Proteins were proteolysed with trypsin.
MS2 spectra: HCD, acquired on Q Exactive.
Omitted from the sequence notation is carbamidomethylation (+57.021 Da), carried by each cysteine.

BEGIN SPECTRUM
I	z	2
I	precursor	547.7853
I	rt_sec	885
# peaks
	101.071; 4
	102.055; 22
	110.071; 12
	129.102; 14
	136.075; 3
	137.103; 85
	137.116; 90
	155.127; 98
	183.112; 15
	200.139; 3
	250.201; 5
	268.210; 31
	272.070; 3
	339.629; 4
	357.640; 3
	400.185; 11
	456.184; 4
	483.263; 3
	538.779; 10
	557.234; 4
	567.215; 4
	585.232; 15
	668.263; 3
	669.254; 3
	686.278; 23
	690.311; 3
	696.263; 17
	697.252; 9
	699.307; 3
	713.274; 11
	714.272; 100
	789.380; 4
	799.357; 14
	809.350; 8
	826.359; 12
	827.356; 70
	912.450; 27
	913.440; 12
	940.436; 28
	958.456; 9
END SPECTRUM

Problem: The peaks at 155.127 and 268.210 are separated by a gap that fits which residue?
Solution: Measured gap 113.083 versus residue mass 113.084: a match to leucine or isoleucine (L/I).

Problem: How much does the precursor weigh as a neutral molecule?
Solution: 1093.556 Da, i.e. (m/z − 1.00728) × 2.

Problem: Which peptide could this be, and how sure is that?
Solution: ECR[Label:13C(6)15N(4)]EEILK[Label:13C(6)15N(2)]
Confidence in the match: 99%
Close rivals: none

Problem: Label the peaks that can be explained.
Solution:
b5: 714.272
y1: 155.127
y1-H2O: 137.116
b6: 827.356
y2: 268.210
b7: 940.436
a7: 912.450
a5: 686.278
a1: 102.055
b5-H2O: 696.263
b4: 585.232
a6: 799.357
parent-H2O²⁺: 538.779
b5-NH3: 697.252
b6-H2O: 809.350
y2-H2O: 250.201
a4: 557.234
b4-H2O: 567.215
b3: 456.184
y7²⁺: 483.263
b2-H2O: 272.070
b5²⁺: 357.640

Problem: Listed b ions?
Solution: b3, b4, b5, b6 and b7.

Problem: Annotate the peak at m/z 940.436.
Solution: The ion b7 accounts for m/z 940.436: the first 7 residues (ECREEIL), charge 1+.

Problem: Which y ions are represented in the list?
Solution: y1, y2 and y7.